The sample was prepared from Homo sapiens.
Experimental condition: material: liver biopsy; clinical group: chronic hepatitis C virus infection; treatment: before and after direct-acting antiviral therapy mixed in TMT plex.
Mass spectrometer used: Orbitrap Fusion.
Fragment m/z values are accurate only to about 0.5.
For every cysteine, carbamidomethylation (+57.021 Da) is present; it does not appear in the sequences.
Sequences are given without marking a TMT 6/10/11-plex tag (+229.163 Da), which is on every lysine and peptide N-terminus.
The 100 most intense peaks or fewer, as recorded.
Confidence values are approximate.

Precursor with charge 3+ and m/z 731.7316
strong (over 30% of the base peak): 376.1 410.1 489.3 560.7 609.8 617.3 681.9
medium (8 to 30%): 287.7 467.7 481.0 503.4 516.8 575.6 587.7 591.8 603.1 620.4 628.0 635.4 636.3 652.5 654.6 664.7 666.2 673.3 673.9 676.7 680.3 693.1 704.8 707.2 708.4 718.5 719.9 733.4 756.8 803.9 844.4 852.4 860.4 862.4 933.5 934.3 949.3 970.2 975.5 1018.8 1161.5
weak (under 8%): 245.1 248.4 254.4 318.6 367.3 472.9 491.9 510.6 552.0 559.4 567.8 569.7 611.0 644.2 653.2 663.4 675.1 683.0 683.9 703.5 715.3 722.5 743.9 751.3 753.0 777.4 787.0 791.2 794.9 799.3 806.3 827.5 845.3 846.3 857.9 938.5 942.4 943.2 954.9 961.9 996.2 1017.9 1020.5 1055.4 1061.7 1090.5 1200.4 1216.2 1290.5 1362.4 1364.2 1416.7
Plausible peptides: {"KYS[Phospho]DADIEPFLK": "99%"}
Formula: C90[13C]12H161N17[15N]3O30P
Mass error: -0.4 ppm
Explained intensity: 47%
Bonds covered: 7 of 11
Observed mass: 2192.173 Da
Order not shown by the fragments: K1-D4, E8-P9
What each peak is: 376.1 = y1, 489.3 = y2, 245.1 = y2++, 318.6 = y3++, 862.4 = y5, 975.5 = y6, 1090.5 = y7, 1161.5 = y8, 516.8 = b4++, 609.8 = b6++, 666.2 = b7++, 673.3 = y10-H3PO4++, 410.1 = b3-H3PO4++, 467.7 = b4-H3PO4++, 503.4 = b5-H3PO4++, 560.7 = b6-H3PO4++, 617.3 = b7-H3PO4++, 681.9 = b8-H3PO4++, 860.4 = b11-H3PO4++, 559.4 = a1, 803.9 = y11++ or b10-H3PO4++